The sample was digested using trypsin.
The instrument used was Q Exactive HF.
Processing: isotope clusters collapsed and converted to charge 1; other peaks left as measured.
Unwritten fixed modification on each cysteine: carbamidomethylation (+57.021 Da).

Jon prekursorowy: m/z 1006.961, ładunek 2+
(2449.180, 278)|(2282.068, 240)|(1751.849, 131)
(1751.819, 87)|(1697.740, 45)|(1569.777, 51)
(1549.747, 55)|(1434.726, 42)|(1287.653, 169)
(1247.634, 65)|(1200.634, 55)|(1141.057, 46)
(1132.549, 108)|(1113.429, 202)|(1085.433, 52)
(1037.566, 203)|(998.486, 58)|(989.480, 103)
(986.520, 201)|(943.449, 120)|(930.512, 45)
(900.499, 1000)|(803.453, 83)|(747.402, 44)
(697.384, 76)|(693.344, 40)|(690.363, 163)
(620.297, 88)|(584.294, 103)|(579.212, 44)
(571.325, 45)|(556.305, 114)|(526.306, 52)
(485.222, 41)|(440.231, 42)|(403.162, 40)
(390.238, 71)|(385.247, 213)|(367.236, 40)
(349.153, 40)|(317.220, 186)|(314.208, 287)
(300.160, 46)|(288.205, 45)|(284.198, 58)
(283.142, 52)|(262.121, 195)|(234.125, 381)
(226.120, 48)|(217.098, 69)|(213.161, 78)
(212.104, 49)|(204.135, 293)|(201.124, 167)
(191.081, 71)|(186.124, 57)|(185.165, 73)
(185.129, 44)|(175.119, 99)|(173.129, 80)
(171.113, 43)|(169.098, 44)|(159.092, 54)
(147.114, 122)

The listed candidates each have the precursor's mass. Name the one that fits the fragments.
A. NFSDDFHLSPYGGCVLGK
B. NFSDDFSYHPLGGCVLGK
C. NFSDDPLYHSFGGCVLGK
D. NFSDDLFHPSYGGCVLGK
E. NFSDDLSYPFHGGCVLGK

Chosen: B (NFSDDFSYHPLGGCVLGK).

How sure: 0.99
Fragment matches:
147.114  y1
204.135  y2
317.220  y3
690.363  y7
803.453  y8
900.499  y9
1037.566  y10
1200.634  y11
1287.653  y12
1434.726  y13
1549.747  y14
1751.819  y16
262.121  b2
349.153  b3
579.212  b5
1113.429  b9
186.124  y2-H2O
234.125  a2
1085.433  a9
171.113  internal LG
185.165  internal VL-CO
213.161  internal VL
485.222  internal PLGGC